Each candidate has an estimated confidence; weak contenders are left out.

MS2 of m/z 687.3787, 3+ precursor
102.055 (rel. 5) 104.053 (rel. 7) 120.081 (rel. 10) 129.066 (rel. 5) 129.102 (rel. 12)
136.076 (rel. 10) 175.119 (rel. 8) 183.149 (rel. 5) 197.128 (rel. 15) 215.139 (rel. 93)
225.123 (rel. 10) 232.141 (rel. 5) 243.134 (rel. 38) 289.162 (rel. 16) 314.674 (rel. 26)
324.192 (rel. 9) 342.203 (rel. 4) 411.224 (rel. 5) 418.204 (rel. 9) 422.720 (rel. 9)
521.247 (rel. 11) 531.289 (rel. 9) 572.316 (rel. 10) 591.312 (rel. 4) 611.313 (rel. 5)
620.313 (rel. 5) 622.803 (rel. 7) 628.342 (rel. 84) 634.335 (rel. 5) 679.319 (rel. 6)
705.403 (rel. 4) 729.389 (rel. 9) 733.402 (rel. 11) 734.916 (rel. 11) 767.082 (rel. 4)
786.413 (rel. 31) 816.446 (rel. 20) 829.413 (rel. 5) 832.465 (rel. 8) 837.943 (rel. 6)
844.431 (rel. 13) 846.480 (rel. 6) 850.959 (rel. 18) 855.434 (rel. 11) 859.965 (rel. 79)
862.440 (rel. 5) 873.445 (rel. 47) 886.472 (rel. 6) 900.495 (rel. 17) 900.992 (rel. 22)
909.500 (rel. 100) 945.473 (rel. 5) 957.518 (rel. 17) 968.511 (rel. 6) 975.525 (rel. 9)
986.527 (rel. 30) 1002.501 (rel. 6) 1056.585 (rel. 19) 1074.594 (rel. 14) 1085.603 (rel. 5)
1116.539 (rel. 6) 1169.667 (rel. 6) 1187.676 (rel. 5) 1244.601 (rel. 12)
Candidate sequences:
#1 EIVSYNRLVLSGTPIENR - 0.99
Mods: none
Elemental formula: C90H150N26O29
Mass error: +3.9 ppm
Matched intensity: 83%
Bonds covered: 15 of 17
Species: Akkermansia muciniphila
Order not fixed by the main ion series: E1-I2, N6-R7
Peak labels: a(1) 102.055, imm(Y) 136.076, y(1) 175.119, a(2) 215.139, b(2)-H2O 225.123, b(2) 243.134, y(2) 289.162, y(5)++ 314.674, b(3)-H2O 324.192, b(3) 342.203, b(4)-H2O 411.224, y(3) 418.204, b(7)-H2O++ 422.720, int(SYNR) 521.247, y(4) 531.289, y(5)-NH3 611.313, y(5) 628.342, y(6) 729.389, y(13)++ 734.916, y(7) 786.413, y(14)++ 816.446, b(7)-H2O 844.431, y(15)-H2O++ 850.959, y(8)-H2O 855.434, y(15)++ 859.965, b(7) 862.440, y(8) 873.445, y(16)-H2O++ 900.495, y(16)-NH3++ 900.992, y(16)++ 909.500, b(8)-H2O 957.518, y(9)-H2O 968.511, b(8) 975.525, y(9) 986.527, b(9)-H2O 1056.585, b(9) 1074.594, y(10) 1085.603, b(10)-H2O 1169.667, b(10) 1187.676

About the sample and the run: The biological source of the sample is Akkermansia muciniphila ATCC BAA-835. The sample: strain: MucT (ATCC BAA-835); material: cells; medium: basal medium; treatment: vehicle control; time: 12 h. For digestion, trypsin was used. Data were collected with HCD fragmentation on Orbitrap Exploris 480.